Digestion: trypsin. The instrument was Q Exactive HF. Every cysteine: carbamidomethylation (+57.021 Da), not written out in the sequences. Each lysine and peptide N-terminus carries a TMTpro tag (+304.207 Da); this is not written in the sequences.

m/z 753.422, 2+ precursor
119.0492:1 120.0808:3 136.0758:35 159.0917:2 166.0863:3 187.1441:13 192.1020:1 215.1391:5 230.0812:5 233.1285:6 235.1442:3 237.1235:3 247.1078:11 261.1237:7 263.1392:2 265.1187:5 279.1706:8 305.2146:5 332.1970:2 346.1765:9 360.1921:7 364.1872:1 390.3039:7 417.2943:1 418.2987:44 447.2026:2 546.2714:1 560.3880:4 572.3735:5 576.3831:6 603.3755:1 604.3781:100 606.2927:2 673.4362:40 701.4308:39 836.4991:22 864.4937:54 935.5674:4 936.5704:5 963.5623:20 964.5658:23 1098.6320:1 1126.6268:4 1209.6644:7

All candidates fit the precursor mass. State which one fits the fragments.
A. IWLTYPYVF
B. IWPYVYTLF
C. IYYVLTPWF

(B)
Counting the matched b and y ions gives 3 for A, 8 for B and 2 for C.

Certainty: almost certain
Peaks accounted for: 166.0863 y1 | 279.1706 y2 | 418.2987 b1 | 604.3781 b2 | 701.4308 b3 | 864.4937 b4 | 963.5623 b5 | 1126.6268 b6 | 1209.6644 b7-H2O | 390.3039 a1 | 576.3831 a2 | 673.4362 a3 | 836.4991 a4 | 935.5674 a5 | 1098.6320 a6 | 187.1441 int TL-CO | 215.1391 int TL | 233.1285 int PY-CO | 235.1442 int YV-CO | 237.1235 int YT-CO | 247.1078 int YT-H2O | 261.1237 int PY | 263.1392 int YV | 265.1187 int YT | 346.1765 int VYT-H2O | 360.1921 int PYV | 364.1872 int VYT | 447.2026 int WPY | 546.2714 int WPYV | 120.0808 F immonium | 136.0758 Y immonium | 159.0917 W immonium | 305.2146 cleaved tag | 936.5704 a5+i | 964.5658 b5+i